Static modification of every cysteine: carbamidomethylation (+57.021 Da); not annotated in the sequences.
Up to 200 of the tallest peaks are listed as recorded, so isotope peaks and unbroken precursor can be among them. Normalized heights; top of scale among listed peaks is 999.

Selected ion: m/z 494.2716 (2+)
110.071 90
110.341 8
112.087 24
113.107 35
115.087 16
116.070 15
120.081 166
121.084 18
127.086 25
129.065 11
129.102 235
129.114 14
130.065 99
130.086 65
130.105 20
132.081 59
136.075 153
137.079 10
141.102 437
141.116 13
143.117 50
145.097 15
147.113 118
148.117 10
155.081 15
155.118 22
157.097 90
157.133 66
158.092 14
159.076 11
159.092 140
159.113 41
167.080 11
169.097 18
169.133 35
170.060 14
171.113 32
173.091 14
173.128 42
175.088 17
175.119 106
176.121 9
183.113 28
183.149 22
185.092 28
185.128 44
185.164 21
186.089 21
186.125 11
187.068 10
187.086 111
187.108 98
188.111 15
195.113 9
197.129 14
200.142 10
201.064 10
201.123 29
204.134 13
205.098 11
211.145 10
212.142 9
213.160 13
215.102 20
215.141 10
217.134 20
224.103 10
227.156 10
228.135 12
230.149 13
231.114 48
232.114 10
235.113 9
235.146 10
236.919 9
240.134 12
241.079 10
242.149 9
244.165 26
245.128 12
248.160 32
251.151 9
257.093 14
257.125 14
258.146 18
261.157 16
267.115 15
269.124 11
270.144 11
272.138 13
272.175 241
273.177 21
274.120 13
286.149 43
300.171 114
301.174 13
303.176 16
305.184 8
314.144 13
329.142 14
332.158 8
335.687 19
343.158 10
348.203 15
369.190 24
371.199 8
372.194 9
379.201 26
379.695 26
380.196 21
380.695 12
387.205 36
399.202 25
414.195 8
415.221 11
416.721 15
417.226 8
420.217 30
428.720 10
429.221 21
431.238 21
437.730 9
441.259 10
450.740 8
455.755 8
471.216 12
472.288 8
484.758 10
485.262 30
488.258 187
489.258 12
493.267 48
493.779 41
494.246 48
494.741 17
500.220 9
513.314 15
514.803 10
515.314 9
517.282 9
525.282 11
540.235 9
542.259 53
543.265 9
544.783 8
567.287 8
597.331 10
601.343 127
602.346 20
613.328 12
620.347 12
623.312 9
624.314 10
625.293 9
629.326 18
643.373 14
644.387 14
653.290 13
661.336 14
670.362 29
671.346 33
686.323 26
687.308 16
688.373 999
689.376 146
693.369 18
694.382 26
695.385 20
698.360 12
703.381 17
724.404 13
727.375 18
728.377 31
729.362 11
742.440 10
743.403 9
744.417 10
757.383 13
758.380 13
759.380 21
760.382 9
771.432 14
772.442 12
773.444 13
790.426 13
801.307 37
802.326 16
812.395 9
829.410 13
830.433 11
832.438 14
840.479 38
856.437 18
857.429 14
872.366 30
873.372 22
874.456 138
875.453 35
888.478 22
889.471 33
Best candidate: LWSLGQQR (secure, 99%)
Chemical formula: C44H70N14O12 | Theoretical neutral mass: 986.5298 Da | Bond coverage: 7 of 7 | Observed mass: 986.529 Da
Ions assigned:
y1 +R 175.119
y2 +Q 303.176
y3 +Q 431.238
y4 +G 488.258
y5 +L 601.343
y6 +S 688.373
y7 +W 874.456
y7 2+ 437.730
b2 +LW 300.171
b3 +S 387.205
y1-NH3 158.092
y2-NH3 286.149
y6-H2O 670.362
y6-NH3 671.346
y6-H2O 2+ 335.687
y7-H2O 856.437
y7-NH3 857.429
y7-H2O 2+ 428.720
y7-NH3 2+ 429.221
b3-H2O 369.190
a2 272.175
precursor-H2O 2+ 485.262
internal LG-CO 143.117
internal LG 171.113
internal SL-CO 173.128
internal SL-H2O 183.113
internal GQ 186.089
internal SL 201.123
internal SLG-H2O 240.134
internal QQ 257.125
internal SLG 258.146
internal WS 274.120
internal GQQ 314.144
imm(R-NH3) 112.087
imm(R) 129.114
imm(W) 159.092
y1 iso1 176.121
a2 iso1 273.177
b2 iso1 301.174
y4 iso1 489.258
y5 iso1 602.346
y6 iso1 689.376
y7 iso1 875.453

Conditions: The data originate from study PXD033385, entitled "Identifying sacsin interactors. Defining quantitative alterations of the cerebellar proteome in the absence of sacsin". The study's record names Homo sapiens and Mus musculus. Sample conditions: strain: C57BL/6; material: cerebellum; genotype: wild type; extract: whole tissue lysate (8 M urea); method: Orbitrap Exploris 480. Proteins were proteolysed with trypsin. Method used for fragmentation: HCD.